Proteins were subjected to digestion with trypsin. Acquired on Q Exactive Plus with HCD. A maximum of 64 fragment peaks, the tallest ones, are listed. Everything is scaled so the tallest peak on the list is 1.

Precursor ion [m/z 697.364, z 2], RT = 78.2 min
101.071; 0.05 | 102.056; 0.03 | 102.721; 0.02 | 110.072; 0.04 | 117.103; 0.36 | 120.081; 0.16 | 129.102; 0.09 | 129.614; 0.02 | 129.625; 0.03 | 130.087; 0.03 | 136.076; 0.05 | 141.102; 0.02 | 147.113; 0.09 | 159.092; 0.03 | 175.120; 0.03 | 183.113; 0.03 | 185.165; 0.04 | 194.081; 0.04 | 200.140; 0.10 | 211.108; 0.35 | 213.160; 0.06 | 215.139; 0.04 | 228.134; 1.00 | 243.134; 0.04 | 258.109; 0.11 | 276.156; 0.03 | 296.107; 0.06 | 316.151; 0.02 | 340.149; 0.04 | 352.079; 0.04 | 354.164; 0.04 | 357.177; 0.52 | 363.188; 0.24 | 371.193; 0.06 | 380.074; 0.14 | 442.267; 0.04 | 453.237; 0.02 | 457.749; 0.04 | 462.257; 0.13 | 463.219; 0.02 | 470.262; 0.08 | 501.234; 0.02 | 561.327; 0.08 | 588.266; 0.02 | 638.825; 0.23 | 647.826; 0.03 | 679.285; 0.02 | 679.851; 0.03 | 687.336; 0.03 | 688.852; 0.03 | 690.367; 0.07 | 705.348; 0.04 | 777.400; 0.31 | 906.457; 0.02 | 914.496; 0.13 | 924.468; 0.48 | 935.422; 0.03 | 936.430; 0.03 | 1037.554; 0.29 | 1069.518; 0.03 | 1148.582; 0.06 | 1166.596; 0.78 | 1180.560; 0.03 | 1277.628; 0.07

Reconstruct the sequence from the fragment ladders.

From precursor m/z 697.364 and charge 2+, the neutral mass comes to 1392.713 Da.

Beginning at water plus a proton (19.018), read the y ions from the C-terminus:
y1 147.113: +128.095 = K
y2 276.156: +129.043 = E
y3 363.188: +87.032 = S
y4 462.257: +99.069 = V
y5 561.327: +99.070 = V
y6 690.367: +129.040 = E
y7 777.400: +87.033 = S
y8 924.468: +147.068 = F
y9 1037.554: +113.086 = L/I
y10 1166.596: +129.042 = E
From the last y ion to the intact peptide (MH+): 227.12 = a gap, perhaps A + R, or L/I + N, or Q + V

Stepping through the b ions from the N-terminus, beginning from a proton (1.007):
b2 228.134: +227.127 = a gap, perhaps A + R, or L/I + N, or Q + V
b3 357.177: +129.043 = E
b4 470.262: +113.085 = L/I

These singly charged ions give only part of the sequence: [gap 227.127]ELFSEVVSEK. L is written for L/I.

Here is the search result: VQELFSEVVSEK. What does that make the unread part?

VQ accounts for the 227.127 gap (calc. 227.127).
The whole peptide comes to 1392.714 Da, against 1392.713 measured.

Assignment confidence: firm, 99%
What each peak is:
- immonium Q, 101.071
- immonium E, 102.056
- immonium F, 120.081
- y1-H2O, 129.102
- y1-NH3, 130.087
- y1, 147.113
- a2, 200.140
- b2-NH3, 211.108
- EL-CO internal, 215.139
- b2, 228.134
- EL internal, 243.134
- QE internal, 258.109
- y2, 276.156
- SEV internal, 316.151
- b3-NH3, 340.149
- b3, 357.177
- y3, 363.188
- QEL internal, 371.193
- a4, 442.267
- b4-NH3, 453.237
- y4, 462.257
- FSEV internal, 463.219
- b4, 470.262
- y5, 561.327
- y11-H2O++, 638.825
- y11++, 647.826
- b6-NH3, 687.336
- precursor-NH3++, 688.852
- y6, 690.367
- y7, 777.400
- y8-H2O, 906.457
- y8, 924.468
- y9, 1037.554
- y10-H2O, 1148.582
- y10, 1166.596
- y11-NH3, 1277.628